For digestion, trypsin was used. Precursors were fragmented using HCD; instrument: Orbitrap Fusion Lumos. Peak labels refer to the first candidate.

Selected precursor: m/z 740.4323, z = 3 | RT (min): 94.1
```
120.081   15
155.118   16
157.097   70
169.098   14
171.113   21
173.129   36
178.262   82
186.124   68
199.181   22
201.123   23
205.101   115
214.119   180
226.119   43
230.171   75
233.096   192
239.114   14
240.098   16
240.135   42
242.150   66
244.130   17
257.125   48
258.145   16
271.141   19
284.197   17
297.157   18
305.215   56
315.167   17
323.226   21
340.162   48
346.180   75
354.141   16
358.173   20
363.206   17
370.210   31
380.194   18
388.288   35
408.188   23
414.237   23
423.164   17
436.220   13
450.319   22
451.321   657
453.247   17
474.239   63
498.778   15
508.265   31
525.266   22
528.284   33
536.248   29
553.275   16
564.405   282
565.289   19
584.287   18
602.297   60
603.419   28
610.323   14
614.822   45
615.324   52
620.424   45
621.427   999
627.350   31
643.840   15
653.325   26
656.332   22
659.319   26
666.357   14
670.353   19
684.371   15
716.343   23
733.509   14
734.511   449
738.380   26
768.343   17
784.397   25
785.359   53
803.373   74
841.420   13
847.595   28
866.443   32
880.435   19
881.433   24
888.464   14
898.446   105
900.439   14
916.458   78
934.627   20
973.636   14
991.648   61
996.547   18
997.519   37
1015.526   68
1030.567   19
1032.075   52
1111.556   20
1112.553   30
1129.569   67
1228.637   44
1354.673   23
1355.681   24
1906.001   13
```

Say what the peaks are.
451.321 = y1; 564.405 = y2; 621.427 = y3; 734.511 = y4; 847.595 = y5; 934.627 = y6; 991.648 = y7; 233.096 = b2; 346.180 = b3; 474.239 = b4; 602.297 = b5; 659.319 = b6; 716.343 = b7; 803.373 = b8; 916.458 = b9; 1015.526 = b10; 1129.569 = b11; 1228.637 = b12; 603.419 = y3-H2O; 973.636 = y7-H2O; 584.287 = b5-H2O; 785.359 = b8-H2O; 898.446 = b9-H2O; 997.519 = b10-H2O; 1111.556 = b11-H2O; 1112.553 = b11-NH3; 1354.673 = b14-H2O; 205.101 = a2; 888.464 = a9; 157.097 = int VG; 171.113 = int IG; 173.129 = int SI-CO; 186.124 = int VN-CO; 201.123 = int SI; 214.119 = int VN; 226.119 = int VGS-H2O; 240.135 = int GSI-H2O; 242.150 = int IQ; 244.130 = int VGS; 257.125 = int QQ; 258.145 = int GSI; 271.141 = int NVG; 284.197 = int IIG; 315.167 = int GGSI; 358.173 = int NVGS; 370.210 = int IQQ; 414.237 = int SIVN; 305.215 = tag ion; 1355.681 = b14-H2O 13C

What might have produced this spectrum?
TMIQQGGSIVNVGSIIGLK[+304.2071]
Certainty: 99%

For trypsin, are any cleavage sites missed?
Count: 0.

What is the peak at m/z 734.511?
Ion: y4. m/z: 734.511. Corresponds to the last 4 residues (IGLK), charge 1+.

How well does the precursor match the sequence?
The deviation from the calculated m/z of 740.4299 is +3.2 ppm.

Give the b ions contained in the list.
b2, b3, b4, b5, b6, b7, b8, b9, b10, b11 and b12.